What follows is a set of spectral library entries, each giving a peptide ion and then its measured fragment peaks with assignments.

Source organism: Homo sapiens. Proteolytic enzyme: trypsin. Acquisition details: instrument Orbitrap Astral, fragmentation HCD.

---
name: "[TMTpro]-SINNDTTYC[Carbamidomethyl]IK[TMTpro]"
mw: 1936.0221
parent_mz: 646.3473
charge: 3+
masses: [110.071, 136.075, 158.093, 217.094, 246.125, 277.112, 306.680, 327.099, 388.288, 392.248, 404.141, 404.289, 416.210, 424.724, 427.553, 451.321, 474.792, 480.230, 482.761, 483.818, 516.267, 521.672, 522.810, 533.326, 547.361, 560.835, 564.402, 574.810, 575.296, 580.374, 589.300, 590.346, 600.349, 609.268, 615.782, 619.373, 631.687, 669.638, 708.893, 724.440, 732.422, 733.410, 735.924, 757.732, 812.419, 841.189, 846.150, 847.442, 851.716, 855.712, 887.498, 903.490, 937.856, 989.997, 1002.024, 1020.568, 1032.541, 1050.532, 1166.103, 1188.595, 1439.690, 1505.361, 1532.990, 1536.816]
heights: [35, 100, 13, 13, 11, 12, 17, 12, 13, 52, 14, 12, 16, 15, 17, 77, 13, 15, 12, 13, 31, 11, 22, 21, 49, 11, 89, 18, 42, 11, 16, 12, 17, 16, 11, 35, 19, 23, 14, 55, 23, 12, 12, 25, 13, 20, 18, 24, 26, 19, 17, 11, 19, 15, 18, 11, 36, 38, 14, 15, 14, 18, 79, 13]
ion: [null, "imm Y", null, null, null, null, null, null, null, "b1", null, null, null, null, null, "y1", null, null, null, null, null, null, null, null, null, null, "y2", null, null, null, null, null, null, null, null, "b3", null, null, null, "y3", null, "b4", null, null, null, null, null, null, null, null, "y4", null, null, null, null, null, "b7-H2O", "b7", null, null, null, null, null, null]
Est. probability: 99%

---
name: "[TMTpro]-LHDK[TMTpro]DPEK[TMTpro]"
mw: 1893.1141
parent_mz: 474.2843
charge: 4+
masses: [110.071, 136.076, 199.107, 227.101, 230.171, 233.179, 238.162, 252.161, 253.093, 264.185, 278.182, 299.708, 305.214, 323.224, 335.197, 335.694, 339.211, 357.217, 358.903, 368.233, 371.213, 371.715, 388.288, 390.304, 400.713, 406.260, 406.576, 417.295, 418.299, 420.232, 450.321, 451.321, 457.258, 461.273, 485.269, 494.780, 516.281, 520.287, 528.793, 529.291, 530.798, 531.802, 548.340, 555.360, 562.351, 565.361, 576.331, 580.362, 604.365, 609.359, 620.047, 631.862, 647.332, 661.379, 663.362, 670.388, 677.415, 678.428, 679.451, 741.424, 792.449, 800.421, 821.465, 1057.582]
heights: [100, 5, 9, 8, 12, 5, 7, 7, 6, 17, 33, 5, 41, 11, 5, 47, 23, 4, 11, 17, 7, 11, 34, 14, 16, 46, 79, 8, 73, 5, 5, 70, 6, 4, 5, 7, 5, 8, 5, 6, 6, 9, 23, 7, 8, 14, 8, 30, 17, 36, 5, 5, 8, 5, 25, 16, 80, 9, 6, 4, 5, 7, 4, 5]
ion: ["imm H", null, "internal-PE-CO", "internal-PE", null, null, null, null, "internal-HD", null, "b2(2+)", null, "whole tag", null, null, "b3(2+)", "y3(2+)", null, null, "b4(3+)", null, null, null, "a1", null, null, "b5(3+)", null, "b1", null, null, "y1", null, null, null, null, null, null, null, null, null, null, "internal-DK[TMTpro]", "b2", "y2-H2O", null, null, "y2", "y5-NH3(2+)", "b5(2+)", null, null, null, "y6-H2O(2+)", "internal-DK[TMTpro]D", "b3", "y3", null, null, null, "y4", "internal-HDK[TMTpro]D", null, null]
Est. probability: 99%

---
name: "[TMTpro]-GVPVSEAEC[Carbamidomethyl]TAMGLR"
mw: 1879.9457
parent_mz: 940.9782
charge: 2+
masses: [112.087, 158.092, 169.133, 175.118, 201.086, 230.169, 233.181, 305.213, 328.197, 345.223, 361.119, 362.236, 373.230, 413.202, 417.159, 426.144, 428.246, 433.308, 444.157, 459.234, 461.303, 464.171, 472.770, 476.264, 484.239, 548.306, 558.358, 613.283, 648.348, 657.427, 744.456, 808.382, 873.493, 874.500, 927.212, 932.483, 937.421, 938.425, 1008.458, 1073.583, 1224.546, 1225.535, 1324.608, 1329.635, 1376.628, 1381.622, 1420.653, 1421.657, 1425.214, 1520.726, 1574.709, 1577.742, 1652.812, 1676.785, 1702.797, 1703.794, 1707.799, 1719.817, 1720.826, 1721.824, 1724.838, 1726.835, 1748.808, 1753.833]
heights: [4, 7, 12, 38, 6, 17, 5, 16, 10, 6, 4, 100, 6, 5, 5, 5, 9, 66, 6, 4, 82, 6, 11, 7, 9, 5, 4, 7, 6, 16, 9, 13, 4, 5, 6, 6, 5, 12, 21, 6, 14, 21, 5, 6, 7, 6, 62, 84, 9, 5, 5, 4, 6, 8, 6, 16, 11, 26, 53, 69, 34, 58, 5, 5]
ion: ["imm R-NH3", "y1-NH3", null, "y1", "internal-EA", null, null, "whole tag", "y3-NH3", "y3", "internal-AEC[Carbamidomethyl]", "b1", null, "internal-PVSE", "internal-SEAE", null, null, "a2", null, "y4-NH3", "b2", null, null, "y4", "internal-PVSEA", null, "b3", "internal-PVSEAE", "y6", "b4", "b5", "y7", "b6", null, null, null, "y8", null, "y9", "b8", "y11", null, null, null, null, null, "y13", "y13+i", null, null, null, null, null, null, null, null, null, null, null, null, null, null, null, null]
Est. probability: 99%

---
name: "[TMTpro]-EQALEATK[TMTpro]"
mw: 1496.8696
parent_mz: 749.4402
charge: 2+
masses: [110.072, 136.076, 159.079, 173.149, 179.169, 230.169, 232.175, 233.182, 305.213, 323.224, 338.181, 348.257, 378.270, 392.246, 406.259, 420.240, 434.256, 451.321, 521.306, 534.319, 535.265, 552.364, 562.312, 592.383, 605.362, 619.370, 620.378, 623.402, 632.309, 633.354, 666.304, 677.318, 697.332, 697.381, 718.439, 721.420, 737.360, 740.432, 741.841, 746.390, 746.434, 752.442, 762.439, 865.526, 875.476, 918.520, 936.569, 946.512, 1003.553, 1029.552, 1047.569, 1064.619, 1184.622, 1193.661, 1319.725, 1320.717, 1323.736, 1324.744, 1335.762, 1336.754, 1337.737, 1339.755, 1340.745, 1342.765]
heights: [29, 37, 8, 13, 10, 71, 15, 23, 71, 32, 13, 11, 9, 16, 31, 24, 73, 55, 34, 29, 46, 50, 49, 23, 18, 10, 38, 43, 13, 55, 22, 9, 8, 10, 24, 50, 22, 14, 10, 12, 70, 33, 9, 32, 100, 18, 12, 46, 13, 13, 10, 36, 10, 16, 9, 23, 11, 11, 21, 50, 37, 14, 35, 51]
ion: [null, null, null, null, null, null, null, null, "whole tag", null, null, null, null, null, "a1", null, "b1", "y1", null, "a2", null, "y2", "b2", null, "a3", null, null, "y3", null, "b3", null, null, null, null, "a4", null, null, "precursor-H2O(2+)", null, null, "b4", "y4", null, "y5", "b5", "a6", "y6", "b6", null, "b7-H2O", "b7", "y7", null, null, null, null, null, null, null, null, null, null, null, null]
Est. probability: 99%

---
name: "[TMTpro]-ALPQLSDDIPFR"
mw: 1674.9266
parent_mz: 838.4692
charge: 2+
masses: [110.072, 112.086, 136.075, 175.118, 226.118, 230.170, 232.177, 233.182, 245.128, 258.109, 293.700, 305.213, 339.201, 348.257, 359.202, 376.252, 402.212, 418.306, 419.238, 450.284, 451.318, 489.336, 515.297, 517.365, 532.322, 541.271, 556.829, 557.330, 606.372, 606.864, 647.348, 656.287, 658.385, 672.385, 706.901, 714.448, 735.412, 738.407, 744.400, 748.419, 762.374, 824.444, 835.602, 842.224, 849.404, 896.503, 957.539, 962.495, 971.028, 973.442, 1008.530, 1031.005, 1113.663, 1144.611, 1187.615, 1300.276, 1429.712, 1491.771, 1503.813, 1514.805, 1517.807, 1518.812, 1519.797, 1520.824]
heights: [8, 8, 9, 31, 14, 11, 6, 6, 6, 8, 7, 13, 8, 15, 5, 67, 23, 8, 30, 9, 6, 39, 7, 8, 100, 8, 8, 38, 5, 8, 33, 15, 11, 17, 7, 9, 9, 33, 7, 6, 5, 9, 5, 6, 7, 5, 10, 8, 6, 7, 19, 7, 20, 9, 31, 7, 7, 8, 6, 28, 11, 13, 14, 31]
ion: [null, "imm R-NH3", null, "y1", "internal-PQ", null, null, null, "internal-PF", null, null, "whole tag", "internal-LPQ", "a1", null, "b1", "y3-NH3", null, "y3", null, null, "b2", "y4-NH3", null, "y4", null, null, null, null, null, "y5", "internal-PQLSDD", null, null, null, "b4", null, null, null, null, "y6", null, null, null, "y7", null, null, "y8", null, null, null, null, null, "b8", "y10", null, null, null, null, null, null, null, null, null]
Est. probability: 99%

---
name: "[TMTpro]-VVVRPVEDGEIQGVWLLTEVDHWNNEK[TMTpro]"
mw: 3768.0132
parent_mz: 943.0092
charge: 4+
masses: [110.071, 159.091, 187.086, 230.169, 233.179, 305.219, 324.145, 340.170, 388.290, 404.284, 439.209, 440.212, 451.320, 535.281, 551.350, 554.301, 556.328, 584.316, 595.674, 635.401, 656.695, 688.382, 692.898, 694.402, 749.434, 793.743, 808.454, 813.468, 813.962, 815.497, 833.388, 841.969, 844.937, 849.981, 877.509, 882.996, 891.000, 891.505, 920.021, 926.597, 934.480, 935.857, 938.501, 984.550, 988.193, 988.471, 994.530, 1026.883, 1041.088, 1051.056, 1057.885, 1103.255, 1137.641, 1139.150, 1197.309, 1198.711, 1203.624, 1207.962, 1212.678, 1264.242, 1338.685, 1724.875, 1808.927, 1990.994]
heights: [35, 34, 9, 9, 12, 14, 10, 9, 8, 16, 11, 21, 12, 9, 13, 14, 8, 15, 10, 8, 31, 11, 8, 19, 9, 14, 18, 10, 12, 11, 9, 54, 10, 8, 19, 9, 17, 100, 16, 10, 14, 11, 15, 32, 11, 8, 17, 14, 15, 11, 9, 8, 11, 9, 8, 10, 13, 9, 9, 26, 13, 9, 8, 8]
ion: ["imm H", "imm W", null, null, null, null, "internal-HW", null, null, "b1", null, null, "y1", null, null, null, null, null, null, null, null, null, "b10(2+)", "y3", "b11(2+)", null, "y4", "b12(2+)", "b12(2+)+i", null, null, "b13(2+)", "y11(2+)", null, null, "b14-NH3(2+)", null, "b14(2+)", null, null, null, null, "precursor-H2O(4+)", "b15(2+)", null, null, "y5", null, "b16(2+)", null, null, null, null, "b18-H2O(2+)", null, "b8", null, null, "b19(2+)", null, null, null, null, null]
Est. probability: 99%